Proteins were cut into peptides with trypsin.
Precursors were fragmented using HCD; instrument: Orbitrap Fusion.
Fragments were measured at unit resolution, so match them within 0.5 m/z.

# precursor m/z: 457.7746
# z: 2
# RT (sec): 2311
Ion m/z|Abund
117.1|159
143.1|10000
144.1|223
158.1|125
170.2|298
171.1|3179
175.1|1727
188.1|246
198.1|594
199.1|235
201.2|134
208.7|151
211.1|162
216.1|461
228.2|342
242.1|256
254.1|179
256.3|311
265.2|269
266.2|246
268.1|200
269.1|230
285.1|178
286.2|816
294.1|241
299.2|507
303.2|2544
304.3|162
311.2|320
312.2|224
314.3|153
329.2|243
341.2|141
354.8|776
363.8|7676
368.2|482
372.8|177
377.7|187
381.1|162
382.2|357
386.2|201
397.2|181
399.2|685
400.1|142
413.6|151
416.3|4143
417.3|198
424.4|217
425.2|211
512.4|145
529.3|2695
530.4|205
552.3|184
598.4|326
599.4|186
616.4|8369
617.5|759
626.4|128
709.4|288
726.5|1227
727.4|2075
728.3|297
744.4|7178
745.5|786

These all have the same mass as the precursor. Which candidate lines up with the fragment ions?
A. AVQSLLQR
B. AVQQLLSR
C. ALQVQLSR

Best fit: A

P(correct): 0.99
Assigned peaks: 143.1 = a2 | 171.1 = b2 | 175.1 = y1 | 265.2 = y4^2+ | 286.2 = y2-17 | 299.2 = b3 | 303.2 = y2 | 363.8 = y6-18^2+ | 368.2 = b4-18 | 386.2 = b4 | 399.2 = y3-17 | 400.1 = y3-17 isotope | 416.3 = y3 | 417.3 = y3 isotope | 529.3 = y4 | 530.4 = y4 isotope | 598.4 = y5-18 | 616.4 = y5 | 617.5 = y5 isotope | 726.5 = y6-18 | 727.4 = y6-17 | 728.3 = y6-17 isotope | 744.4 = y6 | 745.5 = y6 isotope